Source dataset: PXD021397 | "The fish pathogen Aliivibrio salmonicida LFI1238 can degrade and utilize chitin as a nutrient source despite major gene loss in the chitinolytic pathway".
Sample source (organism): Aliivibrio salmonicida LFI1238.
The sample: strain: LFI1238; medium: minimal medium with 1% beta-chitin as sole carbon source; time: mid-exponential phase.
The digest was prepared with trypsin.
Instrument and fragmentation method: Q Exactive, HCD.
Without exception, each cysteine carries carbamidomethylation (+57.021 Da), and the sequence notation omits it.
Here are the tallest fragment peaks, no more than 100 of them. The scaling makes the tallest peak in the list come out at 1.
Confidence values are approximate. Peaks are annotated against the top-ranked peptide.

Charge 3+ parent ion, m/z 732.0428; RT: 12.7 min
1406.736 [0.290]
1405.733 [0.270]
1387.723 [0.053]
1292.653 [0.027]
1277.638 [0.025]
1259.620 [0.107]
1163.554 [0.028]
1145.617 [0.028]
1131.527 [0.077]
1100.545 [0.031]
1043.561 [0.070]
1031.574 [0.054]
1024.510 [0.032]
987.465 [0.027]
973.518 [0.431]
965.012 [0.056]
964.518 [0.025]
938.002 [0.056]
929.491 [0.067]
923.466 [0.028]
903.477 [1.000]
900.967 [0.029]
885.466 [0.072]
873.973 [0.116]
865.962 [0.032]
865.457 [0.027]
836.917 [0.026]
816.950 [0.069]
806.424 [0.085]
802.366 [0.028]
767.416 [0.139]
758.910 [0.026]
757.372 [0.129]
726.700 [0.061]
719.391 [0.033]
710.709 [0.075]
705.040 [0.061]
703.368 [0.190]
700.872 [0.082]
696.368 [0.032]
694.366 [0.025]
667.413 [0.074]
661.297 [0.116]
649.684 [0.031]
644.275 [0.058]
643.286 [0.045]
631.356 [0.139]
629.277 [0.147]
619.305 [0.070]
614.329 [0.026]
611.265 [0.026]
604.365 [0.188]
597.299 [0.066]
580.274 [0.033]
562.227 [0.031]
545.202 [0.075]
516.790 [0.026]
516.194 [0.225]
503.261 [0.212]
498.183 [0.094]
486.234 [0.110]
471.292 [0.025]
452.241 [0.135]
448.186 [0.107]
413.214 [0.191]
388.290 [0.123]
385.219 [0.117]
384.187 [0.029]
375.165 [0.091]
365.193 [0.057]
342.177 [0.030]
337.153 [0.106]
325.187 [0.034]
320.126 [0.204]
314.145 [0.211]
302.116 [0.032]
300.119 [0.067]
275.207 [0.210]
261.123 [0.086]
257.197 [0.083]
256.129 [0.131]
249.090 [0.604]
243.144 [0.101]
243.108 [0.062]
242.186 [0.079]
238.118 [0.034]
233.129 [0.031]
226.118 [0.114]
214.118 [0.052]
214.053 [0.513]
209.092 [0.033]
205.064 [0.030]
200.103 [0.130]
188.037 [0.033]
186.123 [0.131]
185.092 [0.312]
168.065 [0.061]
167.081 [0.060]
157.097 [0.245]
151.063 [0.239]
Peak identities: 185.092 [b2-64] | 186.123 [internal-NV-28] | 200.103 [internal-AQ] | 214.118 [internal-NV] | 233.129 [internal-PY-28] | 242.186 [internal-IK] | 243.108 [internal-QN] | 243.144 [internal-NK] | 249.090 [b2] | 256.129 [b3-64] | 257.197 [y2-18] | 261.123 [internal-PY] | 275.207 [y2] | 300.119 [internal-PSD] | 302.116 [b3-18] | 314.145 [internal-AQN] | 320.126 [b3] | 342.177 [internal-QNV] | 375.165 [internal-PYN] | 384.187 [b4-64] | 388.290 [y3] | 413.214 [internal-AQNV] | 448.186 [b4] | 452.241 [y8^2] | 503.261 [internal-KPYN] | 516.194 [internal-PSDSE] | 545.202 [b5-17] | 562.227 [b5] | 597.299 [b6-64] | 604.365 [y5] | 629.277 [internal-PSDSEI] | 643.286 [b6-18] | 644.275 [b6-17] | 661.297 [b6] | 694.366 [y12-18^2] | 703.368 [y12^2] | 710.709 [precursor-64^3] | 719.391 [y6] | 758.910 [y13-17^2] | 767.416 [y13^2] | 806.424 [y7] | 816.950 [y14^2] | 865.457 [y15-17^2] | 865.962 [y15-17^2 13C] | 873.973 [y15^2] | 885.466 [y8-18] | 903.477 [y8] | 929.491 [y16-17^2] | 938.002 [y16^2] | 964.518 [y17-18^2] | 965.012 [y17-17^2] | 973.518 [y17^2] | 1024.510 [b18^2] | 1031.574 [y9] | 1145.617 [y10] | 1163.554 [b10] | 1387.723 [y12-18] | 1405.733 [y12] | 1406.736 [y12 13C]
Top candidate: TM[Oxidation]AQNVKPYNKPSDSEIKK
ID confidence: 99%
Elemental formula: C94H156N26O32S
Theoretical neutral mass: 2193.1100 Da
Cleavages seen: 15 of 18
Source protein: Multifunctional fusion protein (msrA, B6EQ87)
Observed mass: 2193.107 Da
Residues whose order the peaks leave open: T1-M2, P8-Y9, S15-E16